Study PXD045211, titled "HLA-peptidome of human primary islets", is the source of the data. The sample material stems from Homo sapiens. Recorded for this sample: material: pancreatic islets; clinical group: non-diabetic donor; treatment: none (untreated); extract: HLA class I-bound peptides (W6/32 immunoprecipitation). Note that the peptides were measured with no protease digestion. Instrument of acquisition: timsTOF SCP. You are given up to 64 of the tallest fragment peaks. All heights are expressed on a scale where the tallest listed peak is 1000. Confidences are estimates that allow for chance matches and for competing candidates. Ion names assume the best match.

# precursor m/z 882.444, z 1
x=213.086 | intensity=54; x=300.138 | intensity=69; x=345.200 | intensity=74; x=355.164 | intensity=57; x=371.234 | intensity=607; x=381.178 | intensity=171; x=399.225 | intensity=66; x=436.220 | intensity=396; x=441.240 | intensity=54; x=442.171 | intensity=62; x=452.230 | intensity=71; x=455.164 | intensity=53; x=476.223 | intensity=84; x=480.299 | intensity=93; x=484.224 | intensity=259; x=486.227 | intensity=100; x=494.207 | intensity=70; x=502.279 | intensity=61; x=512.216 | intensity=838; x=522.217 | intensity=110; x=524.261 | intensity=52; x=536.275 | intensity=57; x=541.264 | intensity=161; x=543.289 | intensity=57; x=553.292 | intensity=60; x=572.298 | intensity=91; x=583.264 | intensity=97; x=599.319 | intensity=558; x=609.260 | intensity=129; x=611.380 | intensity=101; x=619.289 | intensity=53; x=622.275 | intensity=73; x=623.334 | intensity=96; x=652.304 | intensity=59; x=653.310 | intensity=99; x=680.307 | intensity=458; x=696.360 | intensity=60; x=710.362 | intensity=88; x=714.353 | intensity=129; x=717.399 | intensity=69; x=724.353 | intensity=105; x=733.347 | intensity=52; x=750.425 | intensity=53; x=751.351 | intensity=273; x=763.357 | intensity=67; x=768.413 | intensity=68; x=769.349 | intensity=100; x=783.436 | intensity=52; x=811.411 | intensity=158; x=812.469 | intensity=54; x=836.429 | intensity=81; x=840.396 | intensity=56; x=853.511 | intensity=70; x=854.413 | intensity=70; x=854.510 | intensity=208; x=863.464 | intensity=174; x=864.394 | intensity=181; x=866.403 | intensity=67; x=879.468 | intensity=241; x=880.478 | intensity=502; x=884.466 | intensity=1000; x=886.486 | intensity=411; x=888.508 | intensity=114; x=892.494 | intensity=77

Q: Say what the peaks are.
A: 371.234: y4 | 502.279: y5 | 599.319: y6 | 714.353: y7 | 811.411: y8 | 381.178: b4 | 512.216: b5 | 609.260: b6 | 680.307: b7 | 751.351: b8 | 696.360: y7-H2O | 494.207: b5-H2O | 733.347: b8-H2O | 484.224: a5 | 300.138: int. MPA

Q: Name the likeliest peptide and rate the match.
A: APDPMPAAL (0.99)